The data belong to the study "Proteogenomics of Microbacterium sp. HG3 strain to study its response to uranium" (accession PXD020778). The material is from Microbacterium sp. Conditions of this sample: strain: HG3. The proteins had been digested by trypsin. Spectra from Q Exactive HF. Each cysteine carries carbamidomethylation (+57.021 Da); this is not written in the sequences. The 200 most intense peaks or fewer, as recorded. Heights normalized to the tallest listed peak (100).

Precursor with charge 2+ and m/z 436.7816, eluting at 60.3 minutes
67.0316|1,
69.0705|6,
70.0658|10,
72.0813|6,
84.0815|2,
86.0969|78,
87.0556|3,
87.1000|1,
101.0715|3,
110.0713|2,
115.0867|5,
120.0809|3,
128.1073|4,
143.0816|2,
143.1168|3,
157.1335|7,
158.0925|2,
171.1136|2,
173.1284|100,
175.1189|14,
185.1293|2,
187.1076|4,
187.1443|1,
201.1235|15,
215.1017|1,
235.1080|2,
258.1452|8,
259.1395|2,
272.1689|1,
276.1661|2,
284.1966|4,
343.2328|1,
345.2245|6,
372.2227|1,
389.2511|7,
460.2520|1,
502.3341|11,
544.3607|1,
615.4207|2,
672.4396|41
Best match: SIGLLLTR (0.99)
Chemical formula: C39H73N11O11
Theoretical neutral mass: 871.5491 Da
Error: -0.5 ppm
Matched intensity: 80%
Bond coverage: 6 of 7
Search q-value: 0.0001
Residues the ladder does not order: S1-I2
Annotation: 86.0969 (imm L/I), 87.1000 (imm L/I isotope), 143.1168 (int IG-CO), 158.0925 (y1-NH3), 171.1136 (int IG), 173.1284 (a2), 175.1189 (y1), 201.1235 (b2), 258.1452 (b3), 259.1395 (y2-NH3), 276.1661 (y2), 284.1966 (int IGL), 372.2227 (y3-NH3), 389.2511 (y3), 502.3341 (y4), 615.4207 (y5), 672.4396 (y6)